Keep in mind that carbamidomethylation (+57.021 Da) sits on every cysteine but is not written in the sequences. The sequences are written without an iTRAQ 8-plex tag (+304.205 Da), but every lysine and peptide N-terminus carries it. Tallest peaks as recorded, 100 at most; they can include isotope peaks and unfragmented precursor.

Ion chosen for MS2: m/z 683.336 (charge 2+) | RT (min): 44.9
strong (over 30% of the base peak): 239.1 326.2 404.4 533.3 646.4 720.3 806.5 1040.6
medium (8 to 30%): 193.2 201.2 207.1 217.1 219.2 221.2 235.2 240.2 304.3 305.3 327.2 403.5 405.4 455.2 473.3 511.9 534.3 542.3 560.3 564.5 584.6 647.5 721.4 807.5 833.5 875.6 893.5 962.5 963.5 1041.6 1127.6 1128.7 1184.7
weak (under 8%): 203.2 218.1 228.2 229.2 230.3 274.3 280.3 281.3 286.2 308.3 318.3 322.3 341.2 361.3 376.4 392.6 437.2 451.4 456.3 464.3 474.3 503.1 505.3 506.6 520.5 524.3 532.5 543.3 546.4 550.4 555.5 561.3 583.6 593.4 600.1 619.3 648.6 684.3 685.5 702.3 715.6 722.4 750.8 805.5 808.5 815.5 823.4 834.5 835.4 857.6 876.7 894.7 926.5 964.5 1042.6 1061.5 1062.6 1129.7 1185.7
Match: VELCSFSGY
Reliability: confident, 99%
Modifications: only the fixed ones
Molecular formula: C54[13C]7H92N13[15N]O19S
Monoisotopic mass: 1364.6589 Da
Cleavages seen: 8 of 8
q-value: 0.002
Measured neutral mass: 1364.657 Da
Peptide ends: one end was not made by the enzyme
Stretches of unproven order: none
Fragment assignments: 239.1 (y2), 326.2 (y3), 473.3 (y4), 560.3 (y5), 720.3 (y6), 833.5 (y7), 962.5 (y8), 404.4 (b1), 533.3 (b2), 646.4 (b3), 806.5 (b4), 893.5 (b5), 1040.6 (b6), 1127.6 (b7), 1184.7 (b8), 221.2 (y2-H2O), 308.3 (y3-H2O), 542.3 (y5-H2O), 702.3 (y6-H2O), 875.6 (b5-H2O), 376.4 (a1), 405.4 (b1 isotope), 474.3 (y4 isotope), 534.3 (b2 isotope), 543.3 (y5-H2O isotope), 561.3 (y5 isotope), 647.5 (b3 isotope), 721.4 (y6 isotope), 807.5 (b4 isotope), 834.5 (y7 isotope), 876.7 (b5-H2O isotope), 894.7 (b5 isotope), 963.5 (y8 isotope), 1041.6 (b6 isotope), 1128.7 (b7 isotope), 1185.7 (b8 isotope)

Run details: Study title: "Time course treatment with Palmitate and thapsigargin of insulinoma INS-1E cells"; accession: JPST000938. Sample from Rattus rattus. The sample: material: INS-1E insulinoma cells; strain: INS-1E. The proteins had been digested by trypsin. Spectra from LTQ Orbitrap Velos, fragmentation method CID. Low-resolution MS/MS; allow 0.5 m/z on fragment masses.